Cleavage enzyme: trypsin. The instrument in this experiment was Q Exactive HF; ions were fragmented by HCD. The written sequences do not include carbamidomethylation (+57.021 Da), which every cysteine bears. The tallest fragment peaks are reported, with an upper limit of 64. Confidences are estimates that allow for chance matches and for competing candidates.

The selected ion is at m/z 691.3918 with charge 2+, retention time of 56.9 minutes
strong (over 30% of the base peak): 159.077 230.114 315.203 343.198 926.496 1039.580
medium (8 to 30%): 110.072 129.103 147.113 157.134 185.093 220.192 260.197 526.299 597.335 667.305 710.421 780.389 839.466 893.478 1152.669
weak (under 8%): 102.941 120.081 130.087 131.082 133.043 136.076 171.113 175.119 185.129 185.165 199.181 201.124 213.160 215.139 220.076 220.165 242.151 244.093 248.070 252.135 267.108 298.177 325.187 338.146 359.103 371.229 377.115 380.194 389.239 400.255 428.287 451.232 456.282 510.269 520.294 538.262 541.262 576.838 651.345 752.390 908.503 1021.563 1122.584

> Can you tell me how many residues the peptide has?
Peptide length = 13 residues.

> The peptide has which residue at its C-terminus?
K = lysine.

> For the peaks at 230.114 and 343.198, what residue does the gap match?
It works out to 113.084, which fits leucine or isoleucine (L/I) (residue mass 113.084).

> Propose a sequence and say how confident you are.
1. TGAIISELAHEIK - firm, 99%

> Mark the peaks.
imm. H 110.07, y1-H2O 129.10, y1-NH3 130.09, a2 131.08, y1 147.11, internal-AI-CO 157.13, b2 159.08, internal-AI 185.13, internal-IS 201.12, b3 230.11, internal-GAI 242.15, y2 260.20, internal-HE 267.11, a4 315.20, b4-H2O 325.19, internal-AHE 338.15, b4 343.20, y3-H2O 371.23, internal-HEI 380.19, y3 389.24, a5 428.29, internal-ELAH 451.23, b5 456.28, y9^2+ 520.29, y4 526.30, y10^2+ 576.84, y5 597.34, y6 710.42, y7 839.47, y8 926.50, y9-H2O 1021.56, y9 1039.58, b11 1122.58, y10 1152.67

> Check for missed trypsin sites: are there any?
None.

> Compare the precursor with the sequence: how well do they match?
Taking 691.3879 as the calculated m/z, the error equals +5.6 ppm.